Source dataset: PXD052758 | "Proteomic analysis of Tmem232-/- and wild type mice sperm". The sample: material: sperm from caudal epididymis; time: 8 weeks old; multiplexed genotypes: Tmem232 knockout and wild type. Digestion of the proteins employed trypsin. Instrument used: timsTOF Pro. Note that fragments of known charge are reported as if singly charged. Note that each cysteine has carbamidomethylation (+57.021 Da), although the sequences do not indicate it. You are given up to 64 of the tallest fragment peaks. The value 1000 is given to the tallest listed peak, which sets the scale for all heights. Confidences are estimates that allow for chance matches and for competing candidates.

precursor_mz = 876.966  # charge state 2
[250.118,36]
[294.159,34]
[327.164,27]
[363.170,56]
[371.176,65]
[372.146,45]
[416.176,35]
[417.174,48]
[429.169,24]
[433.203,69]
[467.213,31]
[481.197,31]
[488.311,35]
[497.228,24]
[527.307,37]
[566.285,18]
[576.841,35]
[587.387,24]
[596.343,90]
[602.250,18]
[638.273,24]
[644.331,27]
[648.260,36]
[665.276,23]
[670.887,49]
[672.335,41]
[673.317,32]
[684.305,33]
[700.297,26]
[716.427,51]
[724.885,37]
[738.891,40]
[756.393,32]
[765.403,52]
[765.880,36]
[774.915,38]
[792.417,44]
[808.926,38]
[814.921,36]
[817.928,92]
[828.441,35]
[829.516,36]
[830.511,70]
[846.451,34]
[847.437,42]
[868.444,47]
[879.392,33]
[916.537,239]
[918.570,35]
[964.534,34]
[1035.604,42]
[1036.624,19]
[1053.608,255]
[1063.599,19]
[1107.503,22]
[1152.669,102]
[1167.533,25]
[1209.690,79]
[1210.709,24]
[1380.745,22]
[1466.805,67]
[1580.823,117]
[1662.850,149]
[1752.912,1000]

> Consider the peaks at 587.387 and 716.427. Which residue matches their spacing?
They sit 129.040 apart, and that matches glutamate (E) (residue mass 129.043).

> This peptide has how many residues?
Length: 16 residues.

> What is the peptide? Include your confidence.
TANEQGVHSLEVLVTR (99%)

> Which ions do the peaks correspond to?
1752.912 is prec | 1053.608 is y9 | 916.537 is y8 | 1580.823 is y14 | 1152.669 is y10 | 817.928 is y15-NH3²⁺ | 596.343 is y11-H2O²⁺ | 1209.690 is y11 | 1466.805 is y13 | 716.427 is y6 | 868.444 is prec-NH3²⁺ | 1035.604 is y9-H2O | 527.307 is y9²⁺ | 724.885 is y13-H2O²⁺ | 829.516 is y7 | 416.176 is b4 | 488.311 is y4 | 576.841 is y10²⁺ | 429.169 is internal NEQG | 587.387 is y5

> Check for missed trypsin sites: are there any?
There are none.

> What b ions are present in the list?
b4.

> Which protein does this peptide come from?
Mitochondrial disaggregase (Clpb, Q60649), residues 205 to 220.

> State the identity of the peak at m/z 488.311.
m/z 488.311 is y4: the last 4 residues (LVTR), charge 1+.